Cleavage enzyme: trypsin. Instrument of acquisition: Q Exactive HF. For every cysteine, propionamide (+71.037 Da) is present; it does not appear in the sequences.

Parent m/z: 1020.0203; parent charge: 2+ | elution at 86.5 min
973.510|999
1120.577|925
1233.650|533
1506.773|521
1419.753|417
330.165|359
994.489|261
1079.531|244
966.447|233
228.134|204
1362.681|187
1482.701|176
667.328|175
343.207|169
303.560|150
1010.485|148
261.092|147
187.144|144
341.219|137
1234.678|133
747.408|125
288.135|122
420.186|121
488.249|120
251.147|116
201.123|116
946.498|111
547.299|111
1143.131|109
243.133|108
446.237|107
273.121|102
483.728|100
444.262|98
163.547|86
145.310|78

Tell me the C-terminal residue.
Arginine, written R.

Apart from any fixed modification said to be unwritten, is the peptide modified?
Negative.

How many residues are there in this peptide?
Length: 18 residues.

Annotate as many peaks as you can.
{"internal LS": 201.123, "internal NL": 228.134, "internal EL": 243.133, "internal SAN": 273.121, "b3-H2O": 288.135, "internal ELS": 330.165, "y3": 343.207, "b4": 420.186, "y5": 547.299, "y7": 747.408, "y17²⁺": 946.498, "y9": 973.510, "y10": 1120.577, "y11": 1233.650, "y12": 1419.753, "y13": 1506.773}

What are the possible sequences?
FSANLSWLFPELSGFPAR (99%)